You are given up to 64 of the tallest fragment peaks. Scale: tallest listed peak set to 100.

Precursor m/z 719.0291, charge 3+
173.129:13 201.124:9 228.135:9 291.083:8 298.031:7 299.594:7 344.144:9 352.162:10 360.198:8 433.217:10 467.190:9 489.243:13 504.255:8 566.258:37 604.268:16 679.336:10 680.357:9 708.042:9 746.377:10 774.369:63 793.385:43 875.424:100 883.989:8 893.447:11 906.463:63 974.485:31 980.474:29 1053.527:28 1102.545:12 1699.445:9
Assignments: 360.198 (y3 +QGR), 489.243 (y4 +E), 604.268 (y5 +D), 774.369 (y7 +GL), 875.424 (y8 +T), 974.485 (y9 +V), 1102.545 (y10 +Q), 352.162 (b3 +DVH), 467.190 (b4 +D), 566.258 (b5 +V), 679.336 (b6 +I), 793.385 (b7 +N), 906.463 (b8 +L), 1053.527 (b9 +F), 893.447 (y16-H2O++), 173.129 (VT-CO internal), 201.124 (VT internal), 228.135 (IN internal)
Hits:
1) DVHDVINLFQVTGLDEQGR - 0.99
Modified residues: none; Chemical formula: C93H147N27O32; Theoretical neutral mass: 2154.0705 Da; Error: -2.4 ppm; Bond coverage: 13 of 18; Stretches of unproven order: D1-H3, G13-L14, Q17-R19

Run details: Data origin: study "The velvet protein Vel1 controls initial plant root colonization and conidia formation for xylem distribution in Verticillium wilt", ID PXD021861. Sample from Verticillium dahliae JR2. The sample: strain: JR2; material: mycelium; medium: potato dextrose medium; time: 72 h growth; extract: GFP-Trap affinity pull-down. Proteins were cut into peptides with trypsin. MS used: Q Exactive HF. The peak lists were processed by MaxQuant, which moves fragments of known charge to their 1+ m/z.